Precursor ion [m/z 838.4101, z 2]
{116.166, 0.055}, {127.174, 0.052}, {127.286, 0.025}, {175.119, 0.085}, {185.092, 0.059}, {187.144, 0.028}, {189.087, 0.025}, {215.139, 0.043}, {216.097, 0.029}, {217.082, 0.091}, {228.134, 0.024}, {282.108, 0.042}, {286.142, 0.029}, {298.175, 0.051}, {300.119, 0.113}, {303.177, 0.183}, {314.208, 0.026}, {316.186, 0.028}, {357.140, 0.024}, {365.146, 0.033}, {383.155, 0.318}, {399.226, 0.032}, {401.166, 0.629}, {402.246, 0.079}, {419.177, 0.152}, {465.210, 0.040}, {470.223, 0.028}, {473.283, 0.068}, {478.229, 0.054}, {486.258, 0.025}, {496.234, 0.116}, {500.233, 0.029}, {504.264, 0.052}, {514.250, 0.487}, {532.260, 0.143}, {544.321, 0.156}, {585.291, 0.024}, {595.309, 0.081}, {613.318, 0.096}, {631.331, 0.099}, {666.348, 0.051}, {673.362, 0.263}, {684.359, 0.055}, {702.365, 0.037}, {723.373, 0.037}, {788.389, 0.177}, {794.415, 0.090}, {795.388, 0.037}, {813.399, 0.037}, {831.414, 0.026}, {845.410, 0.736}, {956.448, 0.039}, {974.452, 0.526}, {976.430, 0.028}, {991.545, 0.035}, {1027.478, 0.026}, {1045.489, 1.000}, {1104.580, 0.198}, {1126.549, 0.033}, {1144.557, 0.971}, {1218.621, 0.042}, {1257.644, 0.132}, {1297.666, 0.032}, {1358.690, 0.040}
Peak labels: 175.12 (y1 +R) | 303.18 (y3 +GA) | 402.25 (y4 +V) | 473.28 (y5 +A) | 544.32 (y6 +A) | 673.36 (y7 +E) | 788.39 (y8 +N(+0.98)) | 845.41 (y9 +G) | 974.45 (y10 +E) | 1045.49 (y11 +A) | 1144.56 (y12 +V) | 1257.64 (y13 +I) | 1358.69 (y14 +T) | 217.08 (b2 +DT) | 419.18 (b4 +TT) | 532.26 (b5 +I) | 631.33 (b6 +V) | 702.37 (b7 +A) | 831.41 (b8 +E) | 956.45 (y10-H2O) | 1027.48 (y11-H2O) | 1126.55 (y12-H2O) | 300.12 (b3-H2O) | 401.17 (b4-H2O) | 514.25 (b5-H2O) | 613.32 (b6-H2O) | 684.36 (b7-H2O) | 813.40 (b8-H2O) | 189.09 (a2) | 504.26 (a5) | 187.14 (internal TI-CO) | 215.14 (internal TI) | 228.13 (internal AVG) | 298.18 (internal TTI-H2O) | 314.21 (internal TIV) | 316.19 (internal TTI)
Candidates, best first:
  DTTTIVAEGN(+0.98)EAAVGAR	0.99
Modifications: deamidation on N10 | Elemental formula: C68H114N20O29 | Calculated monoisotopic mass: 1674.8061 Da | Error: -0.2 ppm | Matched intensity: 80% | Backbone bonds with an ion: 14 of 16

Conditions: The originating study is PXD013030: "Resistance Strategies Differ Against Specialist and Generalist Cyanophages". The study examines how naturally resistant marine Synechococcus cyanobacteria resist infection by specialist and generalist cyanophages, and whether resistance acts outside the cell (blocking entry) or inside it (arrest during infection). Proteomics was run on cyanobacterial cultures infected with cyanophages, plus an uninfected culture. Sample details: organism: Synechococcus; treatment: cyanophage infection. Protein digestion was performed with trypsin. Acquisition details: instrument Q Exactive, fragmentation HCD.